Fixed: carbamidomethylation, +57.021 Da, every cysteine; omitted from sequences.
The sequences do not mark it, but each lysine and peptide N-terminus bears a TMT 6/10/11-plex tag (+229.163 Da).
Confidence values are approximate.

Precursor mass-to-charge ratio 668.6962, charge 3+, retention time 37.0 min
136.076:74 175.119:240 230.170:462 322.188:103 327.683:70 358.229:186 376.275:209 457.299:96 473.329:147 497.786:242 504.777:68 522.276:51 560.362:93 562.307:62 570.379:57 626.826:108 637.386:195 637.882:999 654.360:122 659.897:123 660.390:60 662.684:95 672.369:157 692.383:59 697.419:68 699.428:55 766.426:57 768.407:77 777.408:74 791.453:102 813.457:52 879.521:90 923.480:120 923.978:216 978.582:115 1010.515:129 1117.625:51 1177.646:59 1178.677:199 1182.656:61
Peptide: EKYDEEITSLYR
Confidence in the match: confident
Modified residues: only the fixed ones
Molecular formula: C84[13C]8H144N18[15N]2O29
Calculated monoisotopic mass: 2003.0617 Da
Precursor mass error: +2.5 ppm
Cleavages seen: 5 of 11
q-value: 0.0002
Source protein: Kinesin heavy chain isoform 5C (Kif5c, P56536)
Protein's organism: Rattus norvegicus
Precursor neutral mass: 2003.067 Da
Fragment ions:
- y1, 175.119
- y8, 1010.515
- b4++, 497.786
- b5++, 562.307
- b6++, 626.826
- b9++, 777.408
- b9-H2O++, 768.407
- precursor-H2O+++, 662.684
- immonium Y, 136.076
- tag ion, 230.170
Likely co-fragmented peptide: QVLENFK/2 at m/z 668.41, with y1 376.275, b2 457.299, b3 570.379, y3 637.386, b4 699.428, y4 766.426, y6 978.582

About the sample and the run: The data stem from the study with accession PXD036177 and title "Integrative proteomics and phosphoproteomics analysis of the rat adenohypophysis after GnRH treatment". The sample was prepared from Rattus norvegicus. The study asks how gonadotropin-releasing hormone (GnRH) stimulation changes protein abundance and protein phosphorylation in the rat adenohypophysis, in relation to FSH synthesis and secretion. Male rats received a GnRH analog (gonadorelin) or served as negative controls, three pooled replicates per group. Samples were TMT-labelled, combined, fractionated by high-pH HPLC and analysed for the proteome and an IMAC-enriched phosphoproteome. Conditions of this sample: material: adenohypophysis; multiplexed conditions: negative control and GnRH (gonadorelin) treated. The digest was prepared with trypsin. The measurements used Q Exactive HF as the mass spectrometer and HCD for fragmentation.